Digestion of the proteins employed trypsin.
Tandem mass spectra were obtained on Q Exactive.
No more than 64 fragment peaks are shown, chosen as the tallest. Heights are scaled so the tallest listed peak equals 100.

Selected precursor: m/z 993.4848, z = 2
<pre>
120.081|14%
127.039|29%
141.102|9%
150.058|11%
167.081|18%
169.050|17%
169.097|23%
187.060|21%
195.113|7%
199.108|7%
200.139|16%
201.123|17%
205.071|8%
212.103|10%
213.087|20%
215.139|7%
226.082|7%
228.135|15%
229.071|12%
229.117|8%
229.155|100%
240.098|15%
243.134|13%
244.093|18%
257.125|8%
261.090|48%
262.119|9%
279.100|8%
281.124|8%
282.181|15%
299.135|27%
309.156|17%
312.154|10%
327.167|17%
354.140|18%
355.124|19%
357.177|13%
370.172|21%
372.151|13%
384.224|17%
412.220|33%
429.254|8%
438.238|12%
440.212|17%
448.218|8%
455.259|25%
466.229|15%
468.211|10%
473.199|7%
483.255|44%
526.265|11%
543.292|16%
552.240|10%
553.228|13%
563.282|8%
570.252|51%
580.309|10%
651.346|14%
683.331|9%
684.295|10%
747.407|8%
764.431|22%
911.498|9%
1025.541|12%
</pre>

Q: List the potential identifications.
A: APSNLPAIFNPTQQDIEM
P(correct): 99%

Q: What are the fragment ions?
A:
* 120.08 = F immonium
* 141.10 = a2
* 150.06 = y1
* 169.10 = b2
* 228.14 = a3
* 261.09 = y2-H2O
* 279.10 = y2
* 281.12 = PSN-H2O internal
* 282.18 = LPA internal
* 299.14 = PSN internal
* 309.16 = PTQ-H2O internal
* 327.17 = PTQ internal
* 357.18 = QDI internal
* 370.17 = b4
* 372.15 = QQD internal
* 412.22 = PSNL internal
* 455.26 = a5
* 466.23 = b5-NH3
* 473.20 = TQQD internal
* 483.26 = b5
* 543.29 = PAIFN internal
* 563.28 = b6-NH3
* 570.25 = PTQQD internal
* 580.31 = b6
* 651.35 = b7
* 683.33 = PTQQDI internal
* 747.41 = b8-NH3
* 764.43 = b8
* 911.50 = b9
* 1025.54 = b10

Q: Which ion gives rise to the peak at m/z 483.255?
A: What appears at m/z 483.255 is b5, namely the first 5 residues (APSNL), charge 1+.

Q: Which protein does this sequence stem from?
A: Small ribosomal subunit protein uS2 (RPS0, A0A177E320, Alternaria alternata), residues 2 to 19.

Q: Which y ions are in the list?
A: y1 and y2.